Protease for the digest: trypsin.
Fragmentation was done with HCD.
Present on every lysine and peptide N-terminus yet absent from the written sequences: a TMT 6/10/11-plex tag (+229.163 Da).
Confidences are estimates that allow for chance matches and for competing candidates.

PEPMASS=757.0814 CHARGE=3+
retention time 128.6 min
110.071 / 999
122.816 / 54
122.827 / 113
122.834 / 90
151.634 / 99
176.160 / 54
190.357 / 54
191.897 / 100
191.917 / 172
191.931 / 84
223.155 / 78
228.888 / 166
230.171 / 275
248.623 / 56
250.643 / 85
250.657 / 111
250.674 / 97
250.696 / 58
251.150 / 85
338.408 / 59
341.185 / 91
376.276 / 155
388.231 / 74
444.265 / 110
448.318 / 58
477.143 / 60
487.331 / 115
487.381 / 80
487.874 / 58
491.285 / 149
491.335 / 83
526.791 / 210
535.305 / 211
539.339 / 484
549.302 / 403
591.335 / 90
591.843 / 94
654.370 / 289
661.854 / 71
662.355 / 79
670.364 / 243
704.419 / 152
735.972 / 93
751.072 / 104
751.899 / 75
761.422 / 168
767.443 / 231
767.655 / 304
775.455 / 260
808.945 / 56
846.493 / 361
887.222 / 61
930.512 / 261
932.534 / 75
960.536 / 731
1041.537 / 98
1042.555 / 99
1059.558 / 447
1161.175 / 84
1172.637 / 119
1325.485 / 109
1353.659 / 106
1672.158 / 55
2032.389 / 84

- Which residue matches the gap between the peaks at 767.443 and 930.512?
  The spacing of 163.069 matches tyrosine (Y), whose residue mass is 163.063.

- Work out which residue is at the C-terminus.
  K = lysine.

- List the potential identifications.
  1) VDFIAANHIEYIDYK (0.99)

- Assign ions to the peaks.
  110.071 -> imm H | 960.536 -> b7 | 539.339 -> y2 | 1059.558 -> y6 | 549.302 -> b8++ | 846.493 -> b6 | 654.370 -> y3 | 230.171 -> cleaved tag | 930.512 -> y5 | 775.455 -> b5 | 670.364 -> b10++ | 767.443 -> y4 | 376.276 -> y1 | 704.419 -> b4 | 1172.637 -> y7 | 444.265 -> b2 | 751.072 -> parent-H2O+++ | 1041.537 -> y6-H2O | 591.335 -> b3 | 251.150 -> int HI | 662.355 -> b10-NH3++ iso1 | 223.155 -> int HI-CO | 751.899 -> b11++ | 661.854 -> b10-NH3++

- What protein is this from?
  Small ribosomal subunit protein bS18 (rpsR, A0A0D6U8S0), residues 14 to 28.

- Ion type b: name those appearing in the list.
  b2, b3, b4, b5, b6, b7, b8, b10 and b11.